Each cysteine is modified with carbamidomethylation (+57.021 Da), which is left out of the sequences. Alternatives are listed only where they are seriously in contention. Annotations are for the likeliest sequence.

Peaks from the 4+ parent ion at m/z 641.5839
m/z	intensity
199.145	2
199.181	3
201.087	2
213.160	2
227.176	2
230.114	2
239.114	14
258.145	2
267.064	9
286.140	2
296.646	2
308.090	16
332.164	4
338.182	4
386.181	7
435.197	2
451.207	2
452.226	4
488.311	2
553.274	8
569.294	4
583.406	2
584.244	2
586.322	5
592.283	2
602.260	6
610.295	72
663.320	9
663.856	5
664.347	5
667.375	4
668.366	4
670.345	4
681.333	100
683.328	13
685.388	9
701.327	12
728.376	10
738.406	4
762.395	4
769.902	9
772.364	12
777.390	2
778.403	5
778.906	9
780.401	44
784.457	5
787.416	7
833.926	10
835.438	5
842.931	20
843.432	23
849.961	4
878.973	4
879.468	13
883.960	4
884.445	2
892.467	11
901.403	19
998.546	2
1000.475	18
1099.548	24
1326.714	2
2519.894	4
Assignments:
338.18  y2
452.23  y3
553.27  y4
610.30  y5
681.33  y6
780.40  y7
879.47  y8
239.11  b2
386.18  b3
602.26  b5
701.33  b6
772.36  b7
901.40  b8
451.21  b8^2+
1000.48  b9
1099.55  b10
1326.71  b12
663.86  b12^2+
728.38  b13^2+
778.91  b14^2+
842.93  b15^2+
892.47  b16^2+
435.20  y3-17
592.28  y5-18
296.65  y5-18^2+
663.32  y6-18
332.16  y6-18^2+
762.40  y7-18
584.24  b5-18
769.90  b14-18^2+
833.93  b15-18^2+
883.96  b16-17^2+
199.15  internal VV
201.09  internal AE
230.11  internal TQ
843.43  b15^2+ isotope
Rank 1: THFDTVAEVVKVETQVVAGTNYR [0.99]
PTMs: none
Calculated monoisotopic mass: 2562.3078 Da
Precursor error: -0.5 ppm
Matched intensity: 79%
Bond coverage: 18 of 22
Source protein: Salivary cystatin-L (Q8MVB6)
Neutral mass: 2562.306 Da
Order not shown by the fragments: T1-H2, D4-T5, K11-V12, Y22-R23

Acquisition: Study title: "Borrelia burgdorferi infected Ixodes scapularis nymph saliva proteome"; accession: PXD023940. Recorded for this sample: organism: Ixodes scapularis; material: saliva. Digestion enzyme: trypsin. Spectra were acquired on Q Exactive.